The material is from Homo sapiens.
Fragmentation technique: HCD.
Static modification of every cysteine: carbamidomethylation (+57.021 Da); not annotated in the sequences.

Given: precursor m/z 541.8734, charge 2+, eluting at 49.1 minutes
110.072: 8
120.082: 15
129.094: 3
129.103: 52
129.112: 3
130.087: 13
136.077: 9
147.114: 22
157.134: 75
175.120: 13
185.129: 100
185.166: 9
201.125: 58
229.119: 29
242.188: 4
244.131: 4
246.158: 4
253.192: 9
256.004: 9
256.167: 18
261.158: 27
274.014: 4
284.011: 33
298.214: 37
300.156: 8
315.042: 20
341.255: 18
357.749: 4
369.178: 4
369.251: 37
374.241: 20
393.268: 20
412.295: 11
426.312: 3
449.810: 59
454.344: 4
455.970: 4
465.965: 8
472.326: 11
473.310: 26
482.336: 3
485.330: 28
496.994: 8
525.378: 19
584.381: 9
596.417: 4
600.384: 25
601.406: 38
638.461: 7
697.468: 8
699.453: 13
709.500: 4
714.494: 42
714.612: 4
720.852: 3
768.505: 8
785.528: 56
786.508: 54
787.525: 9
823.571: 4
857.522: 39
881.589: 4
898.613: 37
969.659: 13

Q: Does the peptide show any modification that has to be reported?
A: No, none to report.

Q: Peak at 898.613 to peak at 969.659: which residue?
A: Observed 71.046, residue mass 71.037, matched to alanine (A).

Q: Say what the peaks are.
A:
m/z 147.11: y1+ +K
m/z 261.16: y2+ +N
m/z 374.24: y3+ +L
m/z 473.31: y4+ +V
m/z 601.41: y5+ +K
m/z 714.49: y6+ +I
m/z 357.75: y6++
m/z 785.53: y7+ +A
m/z 393.27: y7++
m/z 898.61: y8+ +L
m/z 449.81: y8++
m/z 969.66: y9+ +A
m/z 485.33: y9++
m/z 185.13: b2+ +LA
m/z 298.21: b3+ +L
m/z 369.25: b4+ +A
m/z 482.34: b5+ +I
m/z 709.50: b7+ +KV
m/z 129.10: y1-H2O+
m/z 130.09: y1-NH3+
m/z 244.13: y2-NH3+
m/z 584.38: y5-NH3+
m/z 697.47: y6-NH3+
m/z 768.51: y7-NH3+
m/z 881.59: y8-NH3+
m/z 157.13: a2+
m/z 341.26: a4+
m/z 454.34: a5+
m/z 242.19: internal IK
m/z 256.17: internal ALA
m/z 412.30: internal AIKV
m/z 426.31: internal LAIK

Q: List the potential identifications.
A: LALAIKVLNK (secure)

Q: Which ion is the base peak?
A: It is b2+ at m/z 185.129: the first 2 residues (LA), charge 1+.

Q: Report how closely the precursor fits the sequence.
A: The mass error is +9.2 ppm, as the calculated m/z is 541.8684.

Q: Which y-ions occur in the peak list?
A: y1, y2, y3, y4, y5, y6, y7, y8 and y9.

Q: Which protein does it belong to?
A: Proteasome subunit alpha type-4 (PSMA4, P25789), residues 190 to 199.